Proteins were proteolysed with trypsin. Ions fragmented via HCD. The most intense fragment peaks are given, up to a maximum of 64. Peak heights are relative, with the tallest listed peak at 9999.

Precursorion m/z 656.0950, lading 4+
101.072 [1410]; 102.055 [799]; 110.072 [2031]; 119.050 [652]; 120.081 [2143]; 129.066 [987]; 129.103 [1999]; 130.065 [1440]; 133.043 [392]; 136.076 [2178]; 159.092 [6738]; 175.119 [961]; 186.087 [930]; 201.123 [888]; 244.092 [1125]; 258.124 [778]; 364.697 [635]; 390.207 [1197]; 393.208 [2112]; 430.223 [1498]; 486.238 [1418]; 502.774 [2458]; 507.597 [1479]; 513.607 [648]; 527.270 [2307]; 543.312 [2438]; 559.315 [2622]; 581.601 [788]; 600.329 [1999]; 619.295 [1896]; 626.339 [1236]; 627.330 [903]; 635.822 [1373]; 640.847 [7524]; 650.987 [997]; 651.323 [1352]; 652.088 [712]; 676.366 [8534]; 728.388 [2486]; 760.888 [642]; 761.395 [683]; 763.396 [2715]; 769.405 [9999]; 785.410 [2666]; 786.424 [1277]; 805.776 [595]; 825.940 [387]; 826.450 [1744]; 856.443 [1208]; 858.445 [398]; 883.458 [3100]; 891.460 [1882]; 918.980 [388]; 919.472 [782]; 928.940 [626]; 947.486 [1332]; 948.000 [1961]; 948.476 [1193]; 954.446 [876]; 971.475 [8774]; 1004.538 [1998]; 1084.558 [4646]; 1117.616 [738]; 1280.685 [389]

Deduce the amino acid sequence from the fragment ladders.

The neutral mass calculated from the precursor m/z 656.0950 and charge 4+ is 2620.351 Da.

y series from the C-terminal end, starting value H2O + H+ (19.018):
y1 175.119: +156.101 = R
y3 390.207: +215.088 = perhaps N + T, or Q + S (order unknown)
y4 527.270: +137.063 = H
y5 626.339: +99.069 = V
y6 763.396: +137.057 = H
y7 891.460: +128.064 = Q
y8 1004.538: +113.078 = L/I
y9 1117.616: +113.078 = L/I
y10 1280.685: +163.069 = Y
Mass difference, last y ion to MH+: 1340.67 = unidentified residues

b ions: N-terminus first, starting mass one proton (1.007):
b 430.223: +429.216 = unidentified residues
b 543.312: +113.089 = L/I
b 600.329: +57.017 = G
b 728.388: +128.059 = Q
b 785.410: +57.022 = G
b 856.443: +71.033 = A
b 971.475: +115.032 = D
b 1084.558: +113.083 = L/I

From b 1084.558, y 1280.685 and the neutral mass: 257.12 = perhaps A + W, or E + K (order unknown)

Together the steps give [gap 429.216]LGQGADL[gap 257.12]YLLQHVH[gap 215.088]R, with each open stretch written as its mass. Each L may be isoleucine.

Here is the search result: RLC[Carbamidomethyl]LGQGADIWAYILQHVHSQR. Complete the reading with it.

RLC[Carbamidomethyl] weighs 429.216, for the gap of 429.216.
WA weighs 257.116, for the gap of 257.12.
SQ weighs 215.091, for the gap of 215.088.
Total: 2620.344 Da calculated, 2620.351 Da from the precursor.

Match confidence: confident, 99%
Peak identities: imm. Q (101.072), imm. H (110.072), internal-GA (129.066), imm. C(cam) (133.043), imm. Y (136.076), imm. W (159.092), y1 (175.119), internal-GQ (186.087), internal-GAD (244.092), internal-WA (258.124), b6^2 (364.697), y3 (390.207), b7^2 (393.208), b3 (430.223), b9^2 (486.238), y8^2 (502.774), y4 (527.270), b4 (543.312), y9^2 (559.315), b5 (600.329), y5 (626.339), b11^2 (635.822), y10^2 (640.847), y11^2 (676.366), b6 (728.388), y12-NH3^2 (760.888), y12-NH3^2 M+1 (761.395), y6 (763.396), y12^2 (769.405), b7 (785.410), y13^2 (825.940), b8 (856.443), y14^2 (883.458), y7 (891.460), y15^2 (918.980), y16^2 (947.486), b9-NH3 (954.446), b9 (971.475), y8 (1004.538), b10 (1084.558), y9 (1117.616), y10 (1280.685)